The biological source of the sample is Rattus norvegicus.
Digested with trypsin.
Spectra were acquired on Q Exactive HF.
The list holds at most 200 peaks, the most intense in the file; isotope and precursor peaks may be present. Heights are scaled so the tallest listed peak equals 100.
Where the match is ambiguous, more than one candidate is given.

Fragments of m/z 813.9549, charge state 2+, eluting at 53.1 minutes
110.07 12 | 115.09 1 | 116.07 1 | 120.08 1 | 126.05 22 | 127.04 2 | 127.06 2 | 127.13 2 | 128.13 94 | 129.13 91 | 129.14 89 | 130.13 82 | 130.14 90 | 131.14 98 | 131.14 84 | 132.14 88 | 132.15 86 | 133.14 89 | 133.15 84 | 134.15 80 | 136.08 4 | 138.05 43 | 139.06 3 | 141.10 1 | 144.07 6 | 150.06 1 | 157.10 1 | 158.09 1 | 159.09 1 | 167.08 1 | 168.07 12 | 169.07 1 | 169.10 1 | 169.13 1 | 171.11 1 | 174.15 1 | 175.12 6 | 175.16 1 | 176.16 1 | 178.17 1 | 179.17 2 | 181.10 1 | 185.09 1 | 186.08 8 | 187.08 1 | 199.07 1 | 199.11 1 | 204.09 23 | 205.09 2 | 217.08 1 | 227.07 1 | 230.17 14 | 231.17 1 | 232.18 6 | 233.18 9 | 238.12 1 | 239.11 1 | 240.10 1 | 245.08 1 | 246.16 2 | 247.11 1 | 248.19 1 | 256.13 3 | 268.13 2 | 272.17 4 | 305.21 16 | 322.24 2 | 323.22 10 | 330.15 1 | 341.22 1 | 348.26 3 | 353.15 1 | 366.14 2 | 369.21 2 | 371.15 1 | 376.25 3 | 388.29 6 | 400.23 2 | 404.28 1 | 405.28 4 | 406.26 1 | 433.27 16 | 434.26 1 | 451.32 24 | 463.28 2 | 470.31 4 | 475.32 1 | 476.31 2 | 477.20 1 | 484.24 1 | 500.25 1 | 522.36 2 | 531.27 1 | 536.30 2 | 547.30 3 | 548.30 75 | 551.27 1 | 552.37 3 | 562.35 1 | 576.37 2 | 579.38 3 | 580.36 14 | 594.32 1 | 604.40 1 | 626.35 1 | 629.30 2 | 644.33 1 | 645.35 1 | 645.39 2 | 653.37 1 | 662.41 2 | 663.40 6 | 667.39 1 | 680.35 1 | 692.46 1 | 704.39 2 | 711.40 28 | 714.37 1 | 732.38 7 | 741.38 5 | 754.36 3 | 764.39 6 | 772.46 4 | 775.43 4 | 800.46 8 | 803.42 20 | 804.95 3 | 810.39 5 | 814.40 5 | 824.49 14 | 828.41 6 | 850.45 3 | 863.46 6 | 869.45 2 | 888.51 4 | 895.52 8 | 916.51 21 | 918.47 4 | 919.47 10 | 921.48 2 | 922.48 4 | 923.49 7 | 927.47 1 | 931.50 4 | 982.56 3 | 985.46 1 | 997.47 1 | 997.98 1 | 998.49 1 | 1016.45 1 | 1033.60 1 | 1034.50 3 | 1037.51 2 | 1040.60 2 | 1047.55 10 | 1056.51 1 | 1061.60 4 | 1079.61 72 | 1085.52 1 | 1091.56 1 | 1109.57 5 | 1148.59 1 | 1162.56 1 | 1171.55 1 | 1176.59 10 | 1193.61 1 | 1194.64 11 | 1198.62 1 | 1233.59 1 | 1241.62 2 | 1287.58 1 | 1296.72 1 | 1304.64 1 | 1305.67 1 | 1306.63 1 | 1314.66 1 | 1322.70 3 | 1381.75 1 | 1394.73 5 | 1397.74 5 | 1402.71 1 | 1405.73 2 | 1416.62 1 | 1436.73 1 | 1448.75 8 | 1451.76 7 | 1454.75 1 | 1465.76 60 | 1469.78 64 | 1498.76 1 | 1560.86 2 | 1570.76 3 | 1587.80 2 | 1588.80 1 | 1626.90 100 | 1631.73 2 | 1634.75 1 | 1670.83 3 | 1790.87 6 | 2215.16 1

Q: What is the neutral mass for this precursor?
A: Take the m/z, subtract 1.00728, multiply what remains by 2, and you get 1625.895 Da.

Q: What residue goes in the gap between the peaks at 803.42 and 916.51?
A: They sit 113.09 apart, and that matches leucine or isoleucine (L/I) (residue mass 113.08).

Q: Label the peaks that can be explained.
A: y1 +K[TMTpro] 451.32; y2 +E 580.36; y3 +M 711.40; y4 +I 824.49; y5 +A 895.52; y6 +S 982.56; y7 +P 1079.61; y8 +D 1194.64; b1 +[TMTpro]-Q 433.27; b2 +D 548.30; b3 +P 645.35; b4 +S 732.38; b5 +A 803.42; b6 +I 916.51; b7 +M 1047.55; b8 +E 1176.59; y2-H2O 562.35; y7-H2O 1061.60; b2-NH3 531.27; b4-H2O 714.37; a1 405.28; a4 704.39; a5 775.43; a6 888.51; a8 1148.59; precursor-H2O(2+) 804.95; precursor 1626.90; internal-PSA-H2O 238.12; internal-PSA 256.13; internal-PSAI 369.21; internal-DPSA 371.15; internal-PSAIM 500.25; internal-PSAIME 629.30; intact tag 305.21; reporter 127.13; reporter 128.13; reporter 129.13; reporter 129.14; reporter 130.13; reporter 130.14; reporter 131.14; reporter 131.14; reporter 132.14; reporter 132.15; reporter 133.14; reporter 133.15; reporter 134.15

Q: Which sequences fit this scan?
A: [TMTpro]-QDPSAIMEK[TMTpro]
Assignment confidence: high

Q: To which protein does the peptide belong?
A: Tumor necrosis factor receptor superfamily member 21 (Tnfrsf21, D3ZF92), residues 383 to 391.

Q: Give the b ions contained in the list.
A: b1, b2, b3, b4, b5, b6, b7 and b8.

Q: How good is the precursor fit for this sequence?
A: Taking 813.9545 as the calculated m/z, the error equals +0.5 ppm.

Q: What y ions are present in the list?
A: y1, y2, y3, y4, y5, y6, y7 and y8.